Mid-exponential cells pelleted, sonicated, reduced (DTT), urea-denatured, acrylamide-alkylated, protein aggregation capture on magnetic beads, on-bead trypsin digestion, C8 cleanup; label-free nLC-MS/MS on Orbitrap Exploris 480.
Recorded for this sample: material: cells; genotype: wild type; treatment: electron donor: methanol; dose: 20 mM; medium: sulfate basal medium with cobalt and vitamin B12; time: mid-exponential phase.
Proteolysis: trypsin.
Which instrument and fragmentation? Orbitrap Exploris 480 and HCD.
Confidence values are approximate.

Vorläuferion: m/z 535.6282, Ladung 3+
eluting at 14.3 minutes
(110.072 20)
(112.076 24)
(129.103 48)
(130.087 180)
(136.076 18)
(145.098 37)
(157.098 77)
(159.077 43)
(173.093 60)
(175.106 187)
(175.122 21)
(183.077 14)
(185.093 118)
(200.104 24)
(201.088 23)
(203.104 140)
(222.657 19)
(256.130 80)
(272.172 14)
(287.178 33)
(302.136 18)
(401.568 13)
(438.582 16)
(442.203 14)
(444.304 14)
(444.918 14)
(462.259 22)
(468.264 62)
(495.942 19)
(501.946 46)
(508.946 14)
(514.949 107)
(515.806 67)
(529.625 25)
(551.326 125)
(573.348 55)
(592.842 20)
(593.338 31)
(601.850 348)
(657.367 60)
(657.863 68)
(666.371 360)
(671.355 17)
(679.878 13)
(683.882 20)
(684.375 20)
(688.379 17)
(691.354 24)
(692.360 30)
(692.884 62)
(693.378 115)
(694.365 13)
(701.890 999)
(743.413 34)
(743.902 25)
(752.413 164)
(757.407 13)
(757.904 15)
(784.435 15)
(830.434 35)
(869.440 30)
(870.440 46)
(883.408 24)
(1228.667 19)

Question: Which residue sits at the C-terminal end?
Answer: Residue: arginine (R).

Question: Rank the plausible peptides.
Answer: TTAETATKIDEIRR
Conf.: confident
Could also be: none

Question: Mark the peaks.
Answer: 145.098 int(TA-28); 173.093 int(TA); 175.106 a2; 175.122 y1; 183.077 int(AE-18); 185.093 b2-18; 201.088 int(AE); 203.104 b2; 222.657 y3^2; 256.130 b3-18; 287.178 y4^2; 302.136 int(TAE); 444.304 y3; 468.264 y12^3; 501.946 y13^3; 515.806 y8^2; 529.625 prec-18^3; 551.326 y9^2; 573.348 y4; 592.842 y10-18^2; 593.338 y10-17^2; 601.850 y10^2; 657.367 y11-18^2; 657.863 y11-17^2; 666.371 y11^2; 671.355 y5-17; 688.379 y5; 692.884 y12-18^2; 693.378 y12-17^2; 701.890 y12^2; 743.413 y13-18^2; 743.902 y13-17^2; 752.413 y13^2; 784.435 y6-17